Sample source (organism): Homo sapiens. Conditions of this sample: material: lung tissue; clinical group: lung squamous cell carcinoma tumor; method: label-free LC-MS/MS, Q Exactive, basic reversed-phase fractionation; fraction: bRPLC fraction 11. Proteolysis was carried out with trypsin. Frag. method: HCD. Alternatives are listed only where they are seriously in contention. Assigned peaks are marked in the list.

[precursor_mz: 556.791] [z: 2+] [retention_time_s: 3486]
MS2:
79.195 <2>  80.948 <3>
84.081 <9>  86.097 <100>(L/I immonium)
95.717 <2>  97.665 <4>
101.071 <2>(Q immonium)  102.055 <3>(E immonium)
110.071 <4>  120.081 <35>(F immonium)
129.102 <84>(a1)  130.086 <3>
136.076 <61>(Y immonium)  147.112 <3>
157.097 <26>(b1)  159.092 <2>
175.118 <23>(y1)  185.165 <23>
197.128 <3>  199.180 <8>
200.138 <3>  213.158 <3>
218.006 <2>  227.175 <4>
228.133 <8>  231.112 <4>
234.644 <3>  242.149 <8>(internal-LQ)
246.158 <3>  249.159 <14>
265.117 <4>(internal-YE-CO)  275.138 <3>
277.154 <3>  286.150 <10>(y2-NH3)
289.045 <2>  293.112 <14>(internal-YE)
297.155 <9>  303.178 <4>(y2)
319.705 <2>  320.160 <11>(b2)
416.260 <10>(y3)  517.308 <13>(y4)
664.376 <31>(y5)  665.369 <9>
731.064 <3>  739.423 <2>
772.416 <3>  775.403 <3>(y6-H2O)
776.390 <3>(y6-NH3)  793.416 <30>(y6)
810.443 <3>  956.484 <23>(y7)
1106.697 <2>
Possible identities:
* [Carbamyl]-IYEFTLQR | 99%
Taxon: Homo sapiens | Measured neutral mass: 1111.567 Da | Order not shown by the fragments: none